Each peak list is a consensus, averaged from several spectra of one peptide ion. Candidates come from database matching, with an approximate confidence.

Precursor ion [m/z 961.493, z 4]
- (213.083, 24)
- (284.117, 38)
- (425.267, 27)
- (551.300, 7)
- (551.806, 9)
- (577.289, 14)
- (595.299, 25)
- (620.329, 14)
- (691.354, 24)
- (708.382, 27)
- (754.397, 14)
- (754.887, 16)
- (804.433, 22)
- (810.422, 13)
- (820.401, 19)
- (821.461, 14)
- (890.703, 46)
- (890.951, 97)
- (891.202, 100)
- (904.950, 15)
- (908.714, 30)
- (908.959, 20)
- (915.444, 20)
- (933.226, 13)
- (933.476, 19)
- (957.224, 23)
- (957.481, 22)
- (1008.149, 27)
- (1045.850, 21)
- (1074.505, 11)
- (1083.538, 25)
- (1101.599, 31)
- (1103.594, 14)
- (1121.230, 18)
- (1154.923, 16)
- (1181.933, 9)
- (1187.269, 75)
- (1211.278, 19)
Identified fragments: 620.329 -> y6; 691.354 -> y7; 804.433 -> y8; 1101.599 -> y11; 551.300 -> y11++; 904.950 -> y16++; 1008.149 -> y27+++; 1045.850 -> y28+++; 1083.538 -> y29+++; 1121.230 -> y30+++; 1154.923 -> y31+++; 1187.269 -> y32+++; 890.703 -> y32++++; 213.083 -> b2; 284.117 -> b3; 595.299 -> b6; 708.382 -> b7; 821.461 -> b8; 577.289 -> b6-H2O; 957.224 -> parent-NH3++++; 425.267 -> int(PTLI); 551.806 -> y11++ M+1; 890.951 -> y32++++ M+1; 891.202 -> y32++++ M+2; 957.481 -> parent-NH3++++ M+1
Match: DPAPTLILPAHDHEVLSLDWDKYDPSILATASVDK (0.90)
Modified residues: none; Chemical formula: C174H268N42O56; Calculated monoisotopic mass: 3841.9414 Da; Bonds covered: 12 of 34

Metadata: Biological source: Zea mays. The data were collected using CID fragmentation.